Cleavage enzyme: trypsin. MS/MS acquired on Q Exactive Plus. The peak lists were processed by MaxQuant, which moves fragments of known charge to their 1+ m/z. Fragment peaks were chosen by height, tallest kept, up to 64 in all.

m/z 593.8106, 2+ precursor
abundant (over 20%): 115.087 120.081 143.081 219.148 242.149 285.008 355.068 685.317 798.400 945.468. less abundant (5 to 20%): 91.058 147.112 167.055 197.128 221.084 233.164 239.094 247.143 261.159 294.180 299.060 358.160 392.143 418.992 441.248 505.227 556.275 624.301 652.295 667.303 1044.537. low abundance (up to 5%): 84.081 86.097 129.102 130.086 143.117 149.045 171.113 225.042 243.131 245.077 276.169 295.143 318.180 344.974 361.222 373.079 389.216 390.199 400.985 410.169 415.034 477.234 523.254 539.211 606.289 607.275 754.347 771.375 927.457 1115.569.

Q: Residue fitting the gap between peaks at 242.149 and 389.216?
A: A difference of 147.067 is observed; it matches phenylalanine (F), residue mass 147.068.

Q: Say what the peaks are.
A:
- y1 +K, 147.11
- y2 +F, 294.18
- y3 +F, 441.25
- y4 +D, 556.28
- y5 +E, 685.32
- y6 +L, 798.40
- y7 +F, 945.47
- y8 +V, 1044.54
- y9 +A, 1115.57
- b2 +AA, 143.08
- b3 +V, 242.15
- b4 +F, 389.22
- y1-18, 129.10
- y1-17, 130.09
- y2-18, 276.17
- y5-18, 667.30
- y7-18, 927.46
- a2, 115.09
- a4, 361.22
- int. AV-28, 143.12
- int. AV, 171.11
- int. VF-28, 219.15
- int. FL-28, 233.16
- int. LE, 243.13
- int. ED, 245.08
- int. VF, 247.14
- int. FL, 261.16
- int. FF, 295.14
- int. AVF, 318.18
- int. LED, 358.16
- int. FLE, 390.20
- int. EDF, 392.14
- int. DFF, 410.17
- int. FLED, 505.23
- int. EDFF, 539.21
- imm(K-17), 84.08
- imm(L/I), 86.10
- imm(F), 120.08

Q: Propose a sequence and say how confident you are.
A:
1. AAVFLEDFFK | high, 99%

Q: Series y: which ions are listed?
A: y1, y2, y3, y4, y5, y6, y7, y8 and y9.

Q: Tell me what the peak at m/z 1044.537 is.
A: Assignment for m/z 1044.537: y8, i.e. the last 8 residues (VFLEDFFK), charge 1+.

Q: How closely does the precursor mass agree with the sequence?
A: Calculated m/z: 593.8108; error: -0.3 ppm.